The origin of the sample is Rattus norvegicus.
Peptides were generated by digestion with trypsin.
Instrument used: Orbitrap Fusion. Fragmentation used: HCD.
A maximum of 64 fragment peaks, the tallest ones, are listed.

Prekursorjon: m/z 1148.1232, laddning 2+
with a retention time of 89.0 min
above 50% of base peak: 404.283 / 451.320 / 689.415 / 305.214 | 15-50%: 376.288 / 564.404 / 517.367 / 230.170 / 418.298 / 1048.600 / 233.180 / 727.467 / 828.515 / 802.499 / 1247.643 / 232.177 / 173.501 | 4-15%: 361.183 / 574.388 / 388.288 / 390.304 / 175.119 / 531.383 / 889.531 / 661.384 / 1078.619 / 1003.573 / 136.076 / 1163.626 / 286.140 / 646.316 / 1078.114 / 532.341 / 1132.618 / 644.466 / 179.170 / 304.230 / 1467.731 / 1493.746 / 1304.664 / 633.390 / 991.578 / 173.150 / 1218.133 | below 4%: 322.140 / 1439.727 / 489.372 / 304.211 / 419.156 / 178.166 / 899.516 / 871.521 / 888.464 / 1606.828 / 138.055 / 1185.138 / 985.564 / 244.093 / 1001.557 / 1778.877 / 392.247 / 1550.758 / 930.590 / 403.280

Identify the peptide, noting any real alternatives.
- [+304.2071]-VLGDLSNEDGYTYLK[+304.2071] (very high, 99%)

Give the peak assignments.
451.320	y(1)
564.404	y(2)
727.467	y(3)
828.515	y(4)
991.578	y(5)
1048.600	y(6)
1163.626	y(7)
1493.746	y(10)
1606.828	y(11)
1778.877	y(13)
404.283	b(1)
517.367	b(2)
574.388	b(3)
689.415	b(4)
802.499	b(5)
889.531	b(6)
1003.573	b(7)
1132.618	b(8)
1247.643	b(9)
1304.664	b(10)
1467.731	b(11)
871.521	b(6)-H2O
985.564	b(7)-H2O
1550.758	b(12)-H2O
376.288	a(1)
489.372	a(2)
1439.727	a(11)
244.093	internal-NE
286.140	internal-LGD
322.140	internal-GYT
136.076	Imm-Y
305.214	cleaved tag